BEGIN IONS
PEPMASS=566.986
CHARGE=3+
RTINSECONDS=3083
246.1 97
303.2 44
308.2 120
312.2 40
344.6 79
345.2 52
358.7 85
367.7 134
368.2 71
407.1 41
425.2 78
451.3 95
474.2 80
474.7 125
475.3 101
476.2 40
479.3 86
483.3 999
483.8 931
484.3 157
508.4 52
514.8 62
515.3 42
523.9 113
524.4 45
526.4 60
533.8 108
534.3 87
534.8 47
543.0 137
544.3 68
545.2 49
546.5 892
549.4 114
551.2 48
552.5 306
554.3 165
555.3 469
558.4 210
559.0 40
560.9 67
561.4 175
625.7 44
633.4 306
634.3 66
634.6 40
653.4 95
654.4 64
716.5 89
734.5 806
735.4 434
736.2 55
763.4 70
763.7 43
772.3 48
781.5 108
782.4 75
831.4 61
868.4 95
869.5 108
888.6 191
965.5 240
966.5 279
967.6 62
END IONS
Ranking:
1. [+304.2071]-VASATPSGAVELHR - 99%
Modifications: a TMTpro tag on the N-terminus
Molecular formula: C67[13C]7H124N20[15N]2O23
Calculated monoisotopic mass: 1697.9385 Da
Intensity explained: 42%
Backbone bonds with an ion: 9 of 13
Protein: Regulatory protein (KY5_0473c, A0A291Q180)
Organism: Streptomyces formicae
Marked peaks: y2+ at 312.2, b5++ at 367.7, y3+ at 425.2, b2+ at 475.3, b2+ 13C at 476.2, b8-H2O++ at 479.3, y9++ at 483.3, b9-H2O++ at 514.8, b9++ at 523.9, y10++ at 533.8, b3-H2O+ at 544.3, y4+ at 554.3, b4+ at 633.4, b4+ 13C at 634.3, y5+ at 653.4, b5-H2O+ at 716.5, b5+ at 734.5, b5+ 13C at 735.4, y7+ at 781.5, b6+ at 831.4, y8+ at 868.4, y9+ at 965.5

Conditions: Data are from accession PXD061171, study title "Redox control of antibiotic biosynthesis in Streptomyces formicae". Derived from Streptomyces formicae. The sample was digested using trypsin. The fragmentation method was CID, and the measurements were made on Orbitrap Eclipse. The fragment scans are low resolution (about ±0.5 m/z).